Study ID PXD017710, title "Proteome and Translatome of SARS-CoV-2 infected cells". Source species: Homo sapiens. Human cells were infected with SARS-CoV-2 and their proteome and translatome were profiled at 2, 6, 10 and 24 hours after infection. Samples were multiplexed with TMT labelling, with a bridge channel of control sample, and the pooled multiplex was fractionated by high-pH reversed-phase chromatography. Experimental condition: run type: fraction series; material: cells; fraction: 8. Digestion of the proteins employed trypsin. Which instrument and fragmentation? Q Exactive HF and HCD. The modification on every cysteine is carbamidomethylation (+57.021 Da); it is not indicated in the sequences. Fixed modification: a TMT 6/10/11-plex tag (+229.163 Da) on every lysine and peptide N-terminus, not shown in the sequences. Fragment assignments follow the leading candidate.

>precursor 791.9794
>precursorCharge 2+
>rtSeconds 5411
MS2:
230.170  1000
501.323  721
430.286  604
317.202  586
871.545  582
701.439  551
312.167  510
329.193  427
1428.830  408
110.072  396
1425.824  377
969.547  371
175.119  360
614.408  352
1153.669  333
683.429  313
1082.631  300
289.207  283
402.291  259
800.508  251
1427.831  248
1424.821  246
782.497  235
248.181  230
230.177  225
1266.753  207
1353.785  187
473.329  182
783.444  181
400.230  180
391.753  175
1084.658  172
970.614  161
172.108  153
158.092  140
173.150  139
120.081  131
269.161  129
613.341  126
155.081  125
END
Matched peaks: 155.081 = int(PG); 158.092 = y1-NH3; 175.119 = y1; 230.170 = intact tag; 289.207 = a1; 312.167 = y3-NH3; 317.202 = b1; 329.193 = y3; 400.230 = y4; 402.291 = a2; 430.286 = b2; 473.329 = a3; 501.323 = b3; 613.341 = y6; 614.408 = b4; 683.429 = b5-H2O; 701.439 = b5; 782.497 = b6-H2O; 783.444 = y8; 800.508 = b6; 871.545 = b7; 969.547 = y10; 970.614 = b8; 1082.631 = y11; 1084.658 = b9; 1153.669 = y12; 1266.753 = y13
Best match: SLALSVAVNVAPGR (0.99)
PTMs: only the fixed ones
Formula: C67[13C]4H124N19[15N]O20
Monoisotopic mass: 1581.9405 Da
Precursor mass error: +2.3 ppm
Bonds covered: 12 of 13
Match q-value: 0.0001
Taxon: Homo sapiens
Observed mass: 1581.944 Da